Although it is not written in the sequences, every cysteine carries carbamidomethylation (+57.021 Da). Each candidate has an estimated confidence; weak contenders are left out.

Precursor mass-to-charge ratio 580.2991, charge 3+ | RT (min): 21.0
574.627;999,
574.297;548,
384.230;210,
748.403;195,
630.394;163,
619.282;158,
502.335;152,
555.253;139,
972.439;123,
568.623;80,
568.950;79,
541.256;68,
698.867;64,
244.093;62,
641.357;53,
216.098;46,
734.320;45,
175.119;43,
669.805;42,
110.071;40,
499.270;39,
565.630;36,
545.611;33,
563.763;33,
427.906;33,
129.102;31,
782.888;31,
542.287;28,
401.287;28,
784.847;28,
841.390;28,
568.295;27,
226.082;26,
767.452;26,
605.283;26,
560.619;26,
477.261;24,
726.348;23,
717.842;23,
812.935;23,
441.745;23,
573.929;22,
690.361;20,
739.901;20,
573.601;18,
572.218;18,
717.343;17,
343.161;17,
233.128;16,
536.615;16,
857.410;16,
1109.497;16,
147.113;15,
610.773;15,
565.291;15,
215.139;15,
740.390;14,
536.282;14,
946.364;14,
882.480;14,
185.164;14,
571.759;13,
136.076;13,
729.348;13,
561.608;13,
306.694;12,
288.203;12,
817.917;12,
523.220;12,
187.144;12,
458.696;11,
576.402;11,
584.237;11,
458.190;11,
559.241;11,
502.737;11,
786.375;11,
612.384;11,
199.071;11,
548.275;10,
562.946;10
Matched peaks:
| m/z | ion |
|---|---|
| 574.627 | precursor-NH3+++ |
| 574.297 | precursor-H2O+++ |
| 384.230 | y6++ |
| 748.403 | y13++ |
| 630.394 | y5 |
| 619.282 | b11++ |
| 502.335 | y4 |
| 555.253 | b10++ |
| 972.439 | b9 |
| 698.867 | y12++ |
| 244.093 | b2 |
| 641.357 | y11++ |
| 216.098 | a2 |
| 175.119 | y1 |
| 669.805 | b12++ |
| 110.071 | immonium H |
| 499.270 | y13+++ |
| 782.888 | b14++ |
| 542.287 | y14+++ |
| 401.287 | y3 |
| 226.082 | b2-H2O |
| 767.452 | y6 |
| 477.261 | y8++ |
| 726.348 | b13++ |
| 717.842 | b13-H2O++ 13C |
| 441.745 | y7++ |
| 690.361 | y12-NH3++ |
| 717.343 | b13-H2O++ |
| 343.161 | b3 |
| 857.410 | b8 |
| 1109.497 | b10 |
| 610.773 | b11-NH3++ |
| 215.139 | int. TI |
| 882.480 | y7 |
| 306.694 | y5-H2O++ |
| 288.203 | y2 |
| 187.144 | int. TI-CO |
| 458.190 | b4 |
| 786.375 | b7 |
| 612.384 | y5-H2O |
Suggested sequence: NEVDRTAADHQTILR - near certain
Error: -0.2 ppm
Matched intensity: 79%
Bonds covered: 12 of 14
Order not fixed by the main ion series: R5-A7

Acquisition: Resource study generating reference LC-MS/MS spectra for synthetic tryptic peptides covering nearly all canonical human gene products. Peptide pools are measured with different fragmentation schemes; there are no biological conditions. Recorded for this sample: run type: standard. Note that fragmentation was by HCD. Sample: chemically synthesised peptides.